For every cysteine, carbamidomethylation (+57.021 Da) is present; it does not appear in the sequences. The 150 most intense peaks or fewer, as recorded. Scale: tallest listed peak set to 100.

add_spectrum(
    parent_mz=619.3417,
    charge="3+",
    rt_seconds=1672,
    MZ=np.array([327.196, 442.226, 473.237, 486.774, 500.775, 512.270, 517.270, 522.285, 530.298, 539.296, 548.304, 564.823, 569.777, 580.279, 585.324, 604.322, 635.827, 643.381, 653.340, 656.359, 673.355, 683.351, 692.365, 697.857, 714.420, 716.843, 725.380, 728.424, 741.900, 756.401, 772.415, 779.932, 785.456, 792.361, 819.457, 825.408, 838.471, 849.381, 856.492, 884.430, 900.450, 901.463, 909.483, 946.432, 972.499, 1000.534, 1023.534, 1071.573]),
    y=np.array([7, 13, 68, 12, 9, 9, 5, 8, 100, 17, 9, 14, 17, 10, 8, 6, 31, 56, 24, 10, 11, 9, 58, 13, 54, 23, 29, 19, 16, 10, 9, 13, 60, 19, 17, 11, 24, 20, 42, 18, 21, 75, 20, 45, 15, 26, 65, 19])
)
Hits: {"VNTTKLDEVAAAIGPQTK": 0.90}
Theoretical neutral mass: 1855.0051 Da
Matched intensity: 43%
Backbone bonds with an ion: 8 of 17
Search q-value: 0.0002
Measured neutral mass: 1855.003 Da
Stretches of unproven order: V1-N2, T3-D7, G14-K18
Peak annotations:
530.30: y5
643.38: y6
714.42: y7
785.46: y8
856.49: y9
548.30: y16^3
772.42: b7
901.46: b8
1000.53: b9
500.78: b9^2
1071.57: b10
838.47: y9-18
884.43: b8-17
442.23: b8-18^2

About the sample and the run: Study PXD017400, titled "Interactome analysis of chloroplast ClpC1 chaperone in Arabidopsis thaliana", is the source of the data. Material from Arabidopsis thaliana was analysed. The sample: material: rosette leaf, StrepTactin affinity eluate. Enzymatic digestion was performed using trypsin. The data come from Q Exactive.